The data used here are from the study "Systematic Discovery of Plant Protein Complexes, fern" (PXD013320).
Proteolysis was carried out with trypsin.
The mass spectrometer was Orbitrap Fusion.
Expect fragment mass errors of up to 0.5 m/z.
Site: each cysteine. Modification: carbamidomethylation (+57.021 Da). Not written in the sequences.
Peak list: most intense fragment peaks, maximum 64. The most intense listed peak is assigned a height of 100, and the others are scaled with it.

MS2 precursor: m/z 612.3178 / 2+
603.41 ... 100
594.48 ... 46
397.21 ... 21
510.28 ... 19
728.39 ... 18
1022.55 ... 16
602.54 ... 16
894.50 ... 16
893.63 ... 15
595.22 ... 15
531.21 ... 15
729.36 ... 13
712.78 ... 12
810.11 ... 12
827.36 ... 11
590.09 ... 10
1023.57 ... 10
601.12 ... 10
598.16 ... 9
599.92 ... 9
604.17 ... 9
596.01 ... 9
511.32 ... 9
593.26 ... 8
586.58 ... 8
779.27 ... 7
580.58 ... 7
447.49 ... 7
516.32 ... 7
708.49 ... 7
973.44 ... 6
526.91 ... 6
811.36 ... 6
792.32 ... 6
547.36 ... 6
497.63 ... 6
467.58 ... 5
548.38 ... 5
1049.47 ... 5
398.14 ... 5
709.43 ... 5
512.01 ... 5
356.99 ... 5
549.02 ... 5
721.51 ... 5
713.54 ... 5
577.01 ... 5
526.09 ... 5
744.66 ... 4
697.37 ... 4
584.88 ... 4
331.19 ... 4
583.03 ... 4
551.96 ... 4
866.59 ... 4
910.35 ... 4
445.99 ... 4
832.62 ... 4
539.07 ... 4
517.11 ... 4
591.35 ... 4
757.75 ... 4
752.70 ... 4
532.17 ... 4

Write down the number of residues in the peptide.
Length: 11 residues.

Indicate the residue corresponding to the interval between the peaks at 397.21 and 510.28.
Measured gap 113.07 versus residue mass 113.08: a match to leucine or isoleucine (L/I).

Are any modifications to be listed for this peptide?
No, none to report.

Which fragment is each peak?
331.19  b3
397.21  y3
398.14  y3 isotope
510.28  y4
516.32  b5
591.35  y5-H2O
598.16  b6-NH3
603.41  parent-H2O^2+
697.37  b7-NH3
708.49  y6
827.36  b8
893.63  y8
973.44  b9-NH3
1022.55  y9
1023.57  y9 isotope

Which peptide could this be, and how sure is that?
NSENAVVIYSK - almost certain

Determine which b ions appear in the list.
b3, b5 and b8.

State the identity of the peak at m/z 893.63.
It is y8 at m/z 893.63: the last 8 residues (NAVVIYSK), charge 1+.

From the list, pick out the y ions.
y3, y4, y6, y8 and y9.

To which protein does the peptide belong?
Glutaredoxin domain-containing protein (KP509_36G017100, A0A8T2QB50), residues 86 to 96; it is shared, with other genes numbering 1.